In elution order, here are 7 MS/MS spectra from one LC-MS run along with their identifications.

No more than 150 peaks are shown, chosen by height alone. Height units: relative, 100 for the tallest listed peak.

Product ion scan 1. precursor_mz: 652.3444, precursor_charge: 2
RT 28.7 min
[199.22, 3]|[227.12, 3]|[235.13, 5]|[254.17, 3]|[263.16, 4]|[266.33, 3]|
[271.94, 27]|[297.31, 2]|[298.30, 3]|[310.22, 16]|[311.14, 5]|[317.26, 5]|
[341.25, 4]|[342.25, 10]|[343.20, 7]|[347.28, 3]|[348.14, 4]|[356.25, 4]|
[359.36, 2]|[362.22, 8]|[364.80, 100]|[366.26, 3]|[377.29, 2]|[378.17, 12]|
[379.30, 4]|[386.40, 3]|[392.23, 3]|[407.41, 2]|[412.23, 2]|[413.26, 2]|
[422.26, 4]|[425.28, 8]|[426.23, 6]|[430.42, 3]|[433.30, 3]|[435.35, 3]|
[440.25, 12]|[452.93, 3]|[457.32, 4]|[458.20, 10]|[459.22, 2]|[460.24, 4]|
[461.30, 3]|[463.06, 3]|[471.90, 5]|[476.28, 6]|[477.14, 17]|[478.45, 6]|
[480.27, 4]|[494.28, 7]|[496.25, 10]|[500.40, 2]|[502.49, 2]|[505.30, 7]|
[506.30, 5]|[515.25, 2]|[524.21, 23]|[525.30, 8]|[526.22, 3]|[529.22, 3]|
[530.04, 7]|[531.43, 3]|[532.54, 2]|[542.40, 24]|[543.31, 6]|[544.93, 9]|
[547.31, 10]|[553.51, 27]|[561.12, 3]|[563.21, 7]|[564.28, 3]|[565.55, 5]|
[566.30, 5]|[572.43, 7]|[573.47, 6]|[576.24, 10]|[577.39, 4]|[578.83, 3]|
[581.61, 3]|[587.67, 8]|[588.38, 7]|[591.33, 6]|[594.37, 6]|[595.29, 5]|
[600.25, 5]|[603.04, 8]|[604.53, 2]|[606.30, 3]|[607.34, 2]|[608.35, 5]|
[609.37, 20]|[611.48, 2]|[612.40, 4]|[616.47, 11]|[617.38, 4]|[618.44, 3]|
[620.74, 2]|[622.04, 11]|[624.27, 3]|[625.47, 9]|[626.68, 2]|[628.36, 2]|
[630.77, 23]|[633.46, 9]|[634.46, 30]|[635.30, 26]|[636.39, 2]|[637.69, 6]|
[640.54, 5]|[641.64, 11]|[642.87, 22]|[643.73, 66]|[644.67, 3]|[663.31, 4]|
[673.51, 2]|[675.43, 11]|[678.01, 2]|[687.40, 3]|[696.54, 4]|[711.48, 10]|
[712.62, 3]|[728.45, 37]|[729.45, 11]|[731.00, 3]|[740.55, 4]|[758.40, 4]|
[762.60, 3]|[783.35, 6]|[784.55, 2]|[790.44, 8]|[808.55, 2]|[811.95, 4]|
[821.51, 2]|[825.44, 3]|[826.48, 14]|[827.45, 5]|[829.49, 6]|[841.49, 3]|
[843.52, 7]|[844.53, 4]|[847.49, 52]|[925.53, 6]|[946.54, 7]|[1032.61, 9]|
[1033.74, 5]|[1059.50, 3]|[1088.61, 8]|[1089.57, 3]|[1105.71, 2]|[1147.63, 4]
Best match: VVYVDGENRPR - 0.99
Monoisotopic mass: 1302.6680 Da | Bond coverage: 8 of 10 | Protein: Aspartate 1-decarboxylase (panD, A0A1E7YWJ2) | Order taken from the database: N8-R9, P10-R11
Ions assigned: 199.22 b_2+, 362.22 b_3+, 364.80 y_6++, 433.30 a_4+, 524.21 y_4-H2O+, 542.40 y_4+, 543.31 y_4+ iso1, 553.51 y_9++, 576.24 b_5+, 577.39 b_5+ iso1, 603.04 y_10++, 633.46 b_6+, 643.73 parent-H2O++, 711.48 y_6-NH3+, 712.62 y_6-NH3+ iso1, 728.45 y_6+, 729.45 y_6+ iso1, 826.48 y_7-NH3+, 827.45 y_7-NH3+ iso1, 843.52 y_7+, 844.53 y_7+ iso1, 1032.61 b_9+, 1033.74 b_9+ iso1

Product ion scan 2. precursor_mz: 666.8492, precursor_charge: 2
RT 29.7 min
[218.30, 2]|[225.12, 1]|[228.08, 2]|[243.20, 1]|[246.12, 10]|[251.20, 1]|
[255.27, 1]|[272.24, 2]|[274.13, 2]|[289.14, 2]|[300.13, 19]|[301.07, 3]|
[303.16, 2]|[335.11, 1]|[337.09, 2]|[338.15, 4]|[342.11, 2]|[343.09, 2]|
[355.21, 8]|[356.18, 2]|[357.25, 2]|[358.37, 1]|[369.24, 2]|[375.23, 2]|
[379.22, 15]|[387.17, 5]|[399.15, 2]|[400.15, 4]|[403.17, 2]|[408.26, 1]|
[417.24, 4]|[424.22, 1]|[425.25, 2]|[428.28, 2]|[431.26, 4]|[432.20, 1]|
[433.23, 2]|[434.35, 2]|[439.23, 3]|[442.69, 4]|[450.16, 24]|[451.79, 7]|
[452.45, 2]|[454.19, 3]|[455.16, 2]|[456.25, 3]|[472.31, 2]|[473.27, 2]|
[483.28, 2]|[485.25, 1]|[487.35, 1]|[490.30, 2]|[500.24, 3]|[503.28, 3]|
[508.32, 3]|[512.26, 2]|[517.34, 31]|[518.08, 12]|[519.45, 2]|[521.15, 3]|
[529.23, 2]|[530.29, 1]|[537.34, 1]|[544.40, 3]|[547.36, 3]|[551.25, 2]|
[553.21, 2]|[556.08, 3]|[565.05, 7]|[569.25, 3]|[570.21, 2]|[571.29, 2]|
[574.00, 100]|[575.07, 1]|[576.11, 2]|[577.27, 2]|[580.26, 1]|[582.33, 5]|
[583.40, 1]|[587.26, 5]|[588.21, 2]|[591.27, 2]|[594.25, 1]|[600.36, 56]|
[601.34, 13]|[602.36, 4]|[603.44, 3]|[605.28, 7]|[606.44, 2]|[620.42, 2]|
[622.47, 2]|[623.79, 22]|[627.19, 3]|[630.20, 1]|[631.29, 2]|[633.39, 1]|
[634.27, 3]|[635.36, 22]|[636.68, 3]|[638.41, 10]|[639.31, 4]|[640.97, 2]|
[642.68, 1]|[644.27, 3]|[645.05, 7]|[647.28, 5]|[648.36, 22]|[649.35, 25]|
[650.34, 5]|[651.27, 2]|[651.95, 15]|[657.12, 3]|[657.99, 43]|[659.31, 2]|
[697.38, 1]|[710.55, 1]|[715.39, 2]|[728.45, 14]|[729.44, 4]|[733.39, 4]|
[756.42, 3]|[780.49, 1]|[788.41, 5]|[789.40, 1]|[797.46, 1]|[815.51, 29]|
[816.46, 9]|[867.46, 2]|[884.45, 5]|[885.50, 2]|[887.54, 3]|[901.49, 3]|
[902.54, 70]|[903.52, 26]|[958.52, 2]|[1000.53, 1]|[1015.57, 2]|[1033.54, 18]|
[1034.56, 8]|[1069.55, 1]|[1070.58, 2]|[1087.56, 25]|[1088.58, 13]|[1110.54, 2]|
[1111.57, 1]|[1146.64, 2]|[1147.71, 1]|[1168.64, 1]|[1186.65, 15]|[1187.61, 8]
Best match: GELMSSKPQEVK - 0.99
Monoisotopic mass: 1331.6755 Da | Bond coverage: 11 of 11 | Order taken from the database: none
Ions assigned: 246.12 y_2+, 272.24 a_3+, 300.13 b_3+, 357.25 y_3-H2O+, 375.23 y_3+, 431.26 b_4+, 432.20 b_4+ iso1, 451.79 y_8++, 500.24 b_5-H2O+, 503.28 y_4+, 517.34 y_9++, 574.00 y_10++, 582.33 y_5-H2O+, 583.40 y_5-H2O+ iso1, 587.26 b_6-H2O+, 588.21 b_6-H2O+ iso1, 600.36 y_5+, 601.34 y_5+ iso1, 605.28 b_6+, 606.44 b_6+ iso1, 638.41 y_11++, 657.99 parent-H2O++, 728.45 y_6+, 729.44 y_6+ iso1, 733.39 b_7+, 815.51 y_7+, 816.46 y_7+ iso1, 884.45 y_8-H2O+, 902.54 y_8+, 903.52 y_8+ iso1, 958.52 b_9+, 1033.54 y_9+, 1034.56 y_9+ iso1, 1087.56 b_10+, 1088.58 b_10+ iso1, 1146.64 y_10+, 1147.71 y_10+ iso1, 1186.65 b_11+, 1187.61 b_11+ iso1

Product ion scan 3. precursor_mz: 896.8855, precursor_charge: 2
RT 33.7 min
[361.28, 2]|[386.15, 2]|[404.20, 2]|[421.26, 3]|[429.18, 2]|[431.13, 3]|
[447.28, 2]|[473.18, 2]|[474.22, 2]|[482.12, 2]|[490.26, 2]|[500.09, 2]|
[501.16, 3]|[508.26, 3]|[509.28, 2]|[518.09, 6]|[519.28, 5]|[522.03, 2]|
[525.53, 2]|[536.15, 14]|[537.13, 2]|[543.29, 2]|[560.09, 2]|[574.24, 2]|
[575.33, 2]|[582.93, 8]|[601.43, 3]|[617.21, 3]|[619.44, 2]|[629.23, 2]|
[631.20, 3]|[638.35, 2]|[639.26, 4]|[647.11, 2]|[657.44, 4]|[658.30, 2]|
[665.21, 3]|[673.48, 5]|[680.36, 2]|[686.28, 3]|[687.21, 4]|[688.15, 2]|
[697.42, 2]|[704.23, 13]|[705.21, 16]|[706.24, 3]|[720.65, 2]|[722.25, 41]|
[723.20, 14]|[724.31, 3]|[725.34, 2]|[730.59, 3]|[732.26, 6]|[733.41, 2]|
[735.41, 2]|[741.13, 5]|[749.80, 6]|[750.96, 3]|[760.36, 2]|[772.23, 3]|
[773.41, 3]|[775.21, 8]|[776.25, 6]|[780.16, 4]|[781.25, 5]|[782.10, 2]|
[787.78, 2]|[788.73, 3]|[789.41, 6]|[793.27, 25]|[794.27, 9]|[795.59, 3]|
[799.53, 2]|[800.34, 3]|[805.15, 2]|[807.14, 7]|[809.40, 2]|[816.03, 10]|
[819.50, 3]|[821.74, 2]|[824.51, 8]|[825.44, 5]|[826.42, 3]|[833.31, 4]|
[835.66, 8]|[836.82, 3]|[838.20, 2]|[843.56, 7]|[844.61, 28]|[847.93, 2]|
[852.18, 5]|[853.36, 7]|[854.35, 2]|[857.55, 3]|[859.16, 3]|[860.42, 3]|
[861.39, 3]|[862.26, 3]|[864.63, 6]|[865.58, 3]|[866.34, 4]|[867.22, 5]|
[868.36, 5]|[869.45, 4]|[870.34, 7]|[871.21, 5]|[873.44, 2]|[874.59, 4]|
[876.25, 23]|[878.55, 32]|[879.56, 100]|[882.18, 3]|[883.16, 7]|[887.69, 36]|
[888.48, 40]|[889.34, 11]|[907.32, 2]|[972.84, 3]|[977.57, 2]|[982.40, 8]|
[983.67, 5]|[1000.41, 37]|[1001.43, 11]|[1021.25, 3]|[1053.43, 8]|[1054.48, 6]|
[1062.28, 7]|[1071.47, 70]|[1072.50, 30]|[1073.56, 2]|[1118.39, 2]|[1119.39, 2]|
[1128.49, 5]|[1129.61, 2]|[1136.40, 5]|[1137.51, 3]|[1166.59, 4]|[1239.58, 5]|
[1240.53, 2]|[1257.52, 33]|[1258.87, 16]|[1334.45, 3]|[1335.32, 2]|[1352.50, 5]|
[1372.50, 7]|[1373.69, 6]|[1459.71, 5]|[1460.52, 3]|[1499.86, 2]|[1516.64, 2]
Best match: VVGGQSEDDLAGEDSGNGS - 0.99
Monoisotopic mass: 1791.7395 Da | Bond coverage: 8 of 18 | Protein: Fimbrial protein (BAE30_09295, A0A1E7YUJ3) | Order taken from the database: V1-Q5, S6-E7, D8-L10, S15-G16, N17-S19
Ions assigned: 421.26 y_5+, 536.15 y_6+, 537.13 y_6+ iso1, 639.26 b_7-H2O+, 665.21 y_7+, 704.23 y_8-H2O+, 705.21 y_8-NH3+, 706.24 y_8-NH3+ iso1, 722.25 y_8+, 723.20 y_8+ iso1, 775.21 y_9-H2O+, 793.27 y_9+, 794.27 y_9+ iso1, 870.34 b_9-NH3+, 871.21 b_9-NH3+ iso1, 887.69 parent-H2O++, 982.40 b_10-H2O+, 1000.41 b_10+, 1001.43 b_10+ iso1, 1053.43 b_11-H2O+, 1071.47 b_11+, 1072.50 b_11+ iso1, 1119.39 y_12-NH3+, 1128.49 b_12+, 1129.61 b_12+ iso1, 1136.40 y_12+, 1137.51 y_12+ iso1, 1239.58 b_13-H2O+, 1257.52 b_13+, 1334.45 y_14-H2O+, 1335.32 y_14-H2O+ iso1, 1352.50 y_14+, 1372.50 b_14+, 1373.69 b_14+ iso1, 1516.64 b_16+

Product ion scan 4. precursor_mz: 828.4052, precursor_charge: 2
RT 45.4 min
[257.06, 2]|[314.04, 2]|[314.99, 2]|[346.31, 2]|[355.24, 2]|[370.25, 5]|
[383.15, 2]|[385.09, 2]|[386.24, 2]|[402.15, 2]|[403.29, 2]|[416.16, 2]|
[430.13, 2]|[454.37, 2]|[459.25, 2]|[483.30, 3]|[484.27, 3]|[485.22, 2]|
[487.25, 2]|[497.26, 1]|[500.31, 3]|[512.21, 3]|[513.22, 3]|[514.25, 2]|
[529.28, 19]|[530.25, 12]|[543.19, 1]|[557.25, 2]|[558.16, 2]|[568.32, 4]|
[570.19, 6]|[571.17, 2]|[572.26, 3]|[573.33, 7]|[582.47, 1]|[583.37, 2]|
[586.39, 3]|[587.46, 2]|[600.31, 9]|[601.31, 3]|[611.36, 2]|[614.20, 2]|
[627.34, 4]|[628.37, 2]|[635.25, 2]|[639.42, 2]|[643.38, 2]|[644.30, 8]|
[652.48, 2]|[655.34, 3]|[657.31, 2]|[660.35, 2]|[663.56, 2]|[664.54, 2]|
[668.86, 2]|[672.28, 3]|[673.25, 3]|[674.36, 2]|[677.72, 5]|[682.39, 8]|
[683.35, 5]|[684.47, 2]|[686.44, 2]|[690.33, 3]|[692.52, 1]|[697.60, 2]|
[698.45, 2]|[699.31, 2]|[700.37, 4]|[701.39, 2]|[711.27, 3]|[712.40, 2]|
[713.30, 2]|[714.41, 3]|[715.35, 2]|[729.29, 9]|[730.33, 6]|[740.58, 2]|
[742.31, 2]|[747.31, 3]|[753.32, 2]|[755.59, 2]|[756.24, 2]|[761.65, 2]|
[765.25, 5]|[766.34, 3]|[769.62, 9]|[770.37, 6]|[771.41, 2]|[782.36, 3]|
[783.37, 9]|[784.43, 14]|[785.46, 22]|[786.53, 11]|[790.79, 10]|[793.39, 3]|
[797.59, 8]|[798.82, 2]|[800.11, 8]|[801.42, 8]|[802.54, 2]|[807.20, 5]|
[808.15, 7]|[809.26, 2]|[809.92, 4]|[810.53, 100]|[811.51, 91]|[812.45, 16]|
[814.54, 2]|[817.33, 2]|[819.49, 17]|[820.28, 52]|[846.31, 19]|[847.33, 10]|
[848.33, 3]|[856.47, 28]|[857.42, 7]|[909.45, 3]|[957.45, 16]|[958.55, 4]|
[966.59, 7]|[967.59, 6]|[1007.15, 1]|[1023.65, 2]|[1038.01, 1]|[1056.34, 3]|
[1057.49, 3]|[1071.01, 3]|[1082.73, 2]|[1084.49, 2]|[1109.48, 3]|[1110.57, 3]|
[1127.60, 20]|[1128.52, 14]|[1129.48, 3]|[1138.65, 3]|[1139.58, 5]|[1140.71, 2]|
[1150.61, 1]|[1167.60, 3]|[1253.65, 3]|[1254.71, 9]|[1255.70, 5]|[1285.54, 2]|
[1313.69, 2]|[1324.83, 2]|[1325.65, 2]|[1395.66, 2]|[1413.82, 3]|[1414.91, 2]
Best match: EMAADGDGVPLAPAVDK - 0.90
Monoisotopic mass: 1654.7872 Da | Bond coverage: 7 of 16 | Protein: Uncharacterized protein (BAE30_14740, A0A1E7YSQ6) | Order taken from the database: E1-A4, G6-D7, P10-L11, P13-K17
Ions assigned: 385.09 b_4-H2O+, 512.21 y_5-NH3+, 529.28 y_5+, 600.31 y_6+, 601.31 y_6+ iso1, 627.34 y_13++, 672.28 b_7-H2O+, 690.33 b_7+, 729.29 b_8-H2O+, 747.31 b_8+, 793.39 y_8-NH3+, 810.53 y_8+, 819.49 parent-H2O++, 820.28 parent-NH3++, 846.31 b_9+, 847.33 b_9+ iso1, 909.45 y_9+, 966.59 y_10+, 1109.48 b_12-H2O+, 1110.57 b_12-H2O+ iso1, 1127.60 b_12+, 1128.52 b_12+ iso1, 1138.65 y_12+, 1253.65 y_13+

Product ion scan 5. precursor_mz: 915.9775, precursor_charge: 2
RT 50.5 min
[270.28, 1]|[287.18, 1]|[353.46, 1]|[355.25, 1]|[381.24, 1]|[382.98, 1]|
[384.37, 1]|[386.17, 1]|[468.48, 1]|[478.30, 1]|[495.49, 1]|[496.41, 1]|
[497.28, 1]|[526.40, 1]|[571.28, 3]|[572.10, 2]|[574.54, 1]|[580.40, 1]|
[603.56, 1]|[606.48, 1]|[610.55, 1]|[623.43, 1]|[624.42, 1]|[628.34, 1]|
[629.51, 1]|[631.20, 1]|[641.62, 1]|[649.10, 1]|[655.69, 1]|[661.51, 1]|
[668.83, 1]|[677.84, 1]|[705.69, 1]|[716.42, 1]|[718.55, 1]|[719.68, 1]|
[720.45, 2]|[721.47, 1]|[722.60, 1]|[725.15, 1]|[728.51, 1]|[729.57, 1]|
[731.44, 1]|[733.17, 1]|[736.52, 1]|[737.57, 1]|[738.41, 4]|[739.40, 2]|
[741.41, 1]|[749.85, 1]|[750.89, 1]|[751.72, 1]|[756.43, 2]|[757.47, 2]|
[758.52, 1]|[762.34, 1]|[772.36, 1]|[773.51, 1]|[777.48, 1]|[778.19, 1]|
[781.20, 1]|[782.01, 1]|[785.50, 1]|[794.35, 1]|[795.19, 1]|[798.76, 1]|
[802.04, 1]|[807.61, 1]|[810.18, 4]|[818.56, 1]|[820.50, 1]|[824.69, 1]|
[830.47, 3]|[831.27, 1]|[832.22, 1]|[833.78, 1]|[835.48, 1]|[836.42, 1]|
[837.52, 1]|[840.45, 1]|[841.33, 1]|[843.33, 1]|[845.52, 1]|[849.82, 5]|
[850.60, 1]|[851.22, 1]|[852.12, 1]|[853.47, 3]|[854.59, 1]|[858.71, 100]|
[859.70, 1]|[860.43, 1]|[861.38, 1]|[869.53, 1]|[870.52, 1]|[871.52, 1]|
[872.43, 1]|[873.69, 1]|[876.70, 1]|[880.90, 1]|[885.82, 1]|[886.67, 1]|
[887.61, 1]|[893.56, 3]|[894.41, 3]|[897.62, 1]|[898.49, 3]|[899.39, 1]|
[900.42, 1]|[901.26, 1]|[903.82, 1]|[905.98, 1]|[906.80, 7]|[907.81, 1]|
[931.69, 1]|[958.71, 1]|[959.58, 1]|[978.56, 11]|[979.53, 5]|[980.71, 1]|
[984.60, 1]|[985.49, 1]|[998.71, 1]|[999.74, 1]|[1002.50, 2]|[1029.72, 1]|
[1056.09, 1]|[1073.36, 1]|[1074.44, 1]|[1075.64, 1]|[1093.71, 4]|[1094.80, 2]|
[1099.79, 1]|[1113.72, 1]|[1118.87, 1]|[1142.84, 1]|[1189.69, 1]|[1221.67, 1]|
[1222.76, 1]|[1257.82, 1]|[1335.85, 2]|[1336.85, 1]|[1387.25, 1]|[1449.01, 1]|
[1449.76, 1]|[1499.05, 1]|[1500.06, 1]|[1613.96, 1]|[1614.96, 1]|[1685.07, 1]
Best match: DPGLINKDPYGSGWIAK - 0.99
Monoisotopic mass: 1829.9312 Da | Bond coverage: 5 of 16 | Protein: Glycine cleavage system H protein (gcvH, A0A1E7YWM3) | Order taken from the database: G3-I5, N6-K7, P9-K17
Ions assigned: 720.45 b_7-H2O+, 738.41 b_7+, 739.40 b_7+ iso1, 810.18 y_15++, 849.82 y_16-H2O++, 853.47 b_8+, 854.59 b_8+ iso1, 858.71 y_16++, 978.56 y_9+, 979.53 y_9+ iso1, 1093.71 y_10+, 1094.80 y_10+ iso1, 1335.85 y_12+, 1336.85 y_12+ iso1

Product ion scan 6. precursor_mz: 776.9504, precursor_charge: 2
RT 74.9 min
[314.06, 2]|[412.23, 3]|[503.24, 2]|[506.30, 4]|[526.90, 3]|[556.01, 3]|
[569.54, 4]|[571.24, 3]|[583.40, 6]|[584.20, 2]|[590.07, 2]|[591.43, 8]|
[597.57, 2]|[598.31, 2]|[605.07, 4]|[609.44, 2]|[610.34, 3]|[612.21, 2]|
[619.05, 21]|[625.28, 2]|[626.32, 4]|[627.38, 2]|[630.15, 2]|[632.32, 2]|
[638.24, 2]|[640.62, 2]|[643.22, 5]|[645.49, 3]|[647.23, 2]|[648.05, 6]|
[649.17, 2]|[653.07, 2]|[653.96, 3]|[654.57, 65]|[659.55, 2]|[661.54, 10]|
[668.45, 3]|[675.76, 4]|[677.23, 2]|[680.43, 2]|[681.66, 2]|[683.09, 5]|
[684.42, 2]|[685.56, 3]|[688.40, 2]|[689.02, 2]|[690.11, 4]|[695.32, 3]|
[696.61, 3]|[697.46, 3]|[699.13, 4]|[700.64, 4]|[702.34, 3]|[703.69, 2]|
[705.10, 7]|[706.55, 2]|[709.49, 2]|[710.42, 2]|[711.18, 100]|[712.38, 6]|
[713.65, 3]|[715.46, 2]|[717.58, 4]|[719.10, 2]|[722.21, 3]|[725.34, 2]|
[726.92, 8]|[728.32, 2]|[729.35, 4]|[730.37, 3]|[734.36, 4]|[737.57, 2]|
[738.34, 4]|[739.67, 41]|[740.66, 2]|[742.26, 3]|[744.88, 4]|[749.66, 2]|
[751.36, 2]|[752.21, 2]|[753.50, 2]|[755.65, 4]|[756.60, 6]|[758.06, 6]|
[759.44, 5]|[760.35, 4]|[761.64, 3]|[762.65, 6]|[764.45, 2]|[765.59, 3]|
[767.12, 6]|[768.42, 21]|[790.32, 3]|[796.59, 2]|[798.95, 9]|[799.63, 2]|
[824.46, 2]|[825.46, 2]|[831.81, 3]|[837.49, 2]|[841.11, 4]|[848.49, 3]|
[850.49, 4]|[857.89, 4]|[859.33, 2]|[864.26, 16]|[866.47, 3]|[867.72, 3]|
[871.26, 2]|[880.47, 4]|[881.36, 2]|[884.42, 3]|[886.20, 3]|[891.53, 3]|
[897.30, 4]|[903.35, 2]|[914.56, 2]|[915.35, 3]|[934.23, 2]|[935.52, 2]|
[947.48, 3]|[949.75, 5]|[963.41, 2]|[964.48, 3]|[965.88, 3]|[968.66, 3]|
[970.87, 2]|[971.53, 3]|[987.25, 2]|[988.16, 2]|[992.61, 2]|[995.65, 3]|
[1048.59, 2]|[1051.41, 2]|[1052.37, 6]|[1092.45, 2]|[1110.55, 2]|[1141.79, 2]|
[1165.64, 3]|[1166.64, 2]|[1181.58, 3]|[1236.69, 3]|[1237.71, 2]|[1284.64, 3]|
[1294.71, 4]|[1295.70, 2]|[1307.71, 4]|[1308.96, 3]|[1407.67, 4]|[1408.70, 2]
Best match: GVVRPPFLEGLAALGG - 0.99
Monoisotopic mass: 1551.8773 Da | Bond coverage: 9 of 15 | Order taken from the database: G1-R4, G10-L11
Ions assigned: 412.23 b_4+, 619.05 b_12++, 654.57 b_13++, 711.18 b_14++, 739.67 b_15++ or y_15-H2O++, 753.50 b_7+, 848.49 b_8-H2O+, 866.47 b_8+, 947.48 y_10+, 995.65 b_9+, 1165.64 b_11+, 1166.64 b_11+ iso1, 1236.69 b_12+, 1237.71 b_12+ iso1, 1307.71 b_13+

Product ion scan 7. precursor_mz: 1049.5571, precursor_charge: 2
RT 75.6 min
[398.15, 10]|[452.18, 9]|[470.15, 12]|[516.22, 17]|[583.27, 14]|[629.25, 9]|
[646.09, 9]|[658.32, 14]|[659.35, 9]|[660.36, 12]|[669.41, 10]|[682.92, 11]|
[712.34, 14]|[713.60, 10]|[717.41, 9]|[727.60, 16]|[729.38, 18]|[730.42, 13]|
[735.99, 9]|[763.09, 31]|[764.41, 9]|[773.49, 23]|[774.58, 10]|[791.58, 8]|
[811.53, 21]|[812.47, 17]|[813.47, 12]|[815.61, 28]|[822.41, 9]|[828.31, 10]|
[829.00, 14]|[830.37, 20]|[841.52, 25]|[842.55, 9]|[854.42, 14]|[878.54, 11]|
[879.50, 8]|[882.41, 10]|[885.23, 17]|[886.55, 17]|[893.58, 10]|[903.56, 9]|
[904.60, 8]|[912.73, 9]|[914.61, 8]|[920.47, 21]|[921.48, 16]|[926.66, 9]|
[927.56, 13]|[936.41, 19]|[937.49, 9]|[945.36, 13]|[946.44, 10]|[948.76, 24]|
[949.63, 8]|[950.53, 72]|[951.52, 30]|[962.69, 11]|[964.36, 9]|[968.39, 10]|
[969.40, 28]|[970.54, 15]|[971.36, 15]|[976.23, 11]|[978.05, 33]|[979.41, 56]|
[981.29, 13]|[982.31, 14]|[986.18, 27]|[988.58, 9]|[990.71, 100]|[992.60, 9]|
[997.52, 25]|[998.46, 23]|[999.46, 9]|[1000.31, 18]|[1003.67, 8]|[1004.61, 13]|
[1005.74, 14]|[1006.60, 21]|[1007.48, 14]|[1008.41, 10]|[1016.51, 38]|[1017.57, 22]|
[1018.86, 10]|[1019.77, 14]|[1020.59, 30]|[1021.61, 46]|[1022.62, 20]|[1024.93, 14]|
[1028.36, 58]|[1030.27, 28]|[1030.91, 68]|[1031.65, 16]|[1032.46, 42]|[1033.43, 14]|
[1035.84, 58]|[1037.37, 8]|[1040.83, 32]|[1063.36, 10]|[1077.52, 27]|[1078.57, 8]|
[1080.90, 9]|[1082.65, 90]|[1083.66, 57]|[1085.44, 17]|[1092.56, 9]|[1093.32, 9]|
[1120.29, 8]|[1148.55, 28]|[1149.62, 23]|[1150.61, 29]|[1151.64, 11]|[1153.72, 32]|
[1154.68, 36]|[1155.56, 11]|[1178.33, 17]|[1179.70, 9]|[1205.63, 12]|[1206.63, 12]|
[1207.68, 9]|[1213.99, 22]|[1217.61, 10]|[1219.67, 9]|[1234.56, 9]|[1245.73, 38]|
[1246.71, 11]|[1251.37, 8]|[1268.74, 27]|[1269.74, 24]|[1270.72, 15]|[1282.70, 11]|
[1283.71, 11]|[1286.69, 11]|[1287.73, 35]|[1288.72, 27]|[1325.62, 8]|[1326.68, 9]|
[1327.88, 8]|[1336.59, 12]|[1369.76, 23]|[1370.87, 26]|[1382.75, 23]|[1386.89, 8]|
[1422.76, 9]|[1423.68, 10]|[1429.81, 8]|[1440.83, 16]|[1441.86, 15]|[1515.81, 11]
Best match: AIMEAAAATDAPVILQASAGAR - 0.90
Monoisotopic mass: 2097.0888 Da | Bond coverage: 9 of 21 | Protein: Fructose-1,6-bisphosphate aldolase (BAE27_14750, A0A1E7YIX5) | Order taken from the database: A1-A5, P12-V13, Q16-R22
Ions assigned: 516.22 b_5+, 658.32 b_7+, 660.36 y_7+, 729.38 b_8+, 773.49 y_8+, 774.58 y_8+ iso1, 830.37 b_9+, 886.55 y_9+, 945.36 b_10+, 946.44 b_10+ iso1, 1016.51 b_11+, 1017.57 b_11+ iso1, 1040.83 parent-H2O++, 1082.65 y_11+, 1083.66 y_11+ iso1, 1153.72 y_12+, 1268.74 y_13+, 1269.74 y_13+ iso1, 1325.62 b_14+, 1326.68 b_14+ iso1, 1369.76 y_14+, 1440.83 y_15+, 1441.86 y_15+ iso1

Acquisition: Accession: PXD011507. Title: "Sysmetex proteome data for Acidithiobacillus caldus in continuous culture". The sample material stems from Acidithiobacillus caldus. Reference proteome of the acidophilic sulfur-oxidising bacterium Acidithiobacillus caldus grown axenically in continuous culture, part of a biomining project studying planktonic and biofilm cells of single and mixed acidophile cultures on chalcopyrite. Sample details: strain: DSM 8584; genome: GCF_000175575.2; setting: axenic continuous culture, 38 °C; medium: Mackintosh basal salt medium with 5 mM potassium tetrathionate, pH 2.0. The sample was digested using trypsin. Spectra were recorded on LTQ Orbitrap Elite using CID fragmentation. The fragment scans are low resolution (about ±0.5 m/z).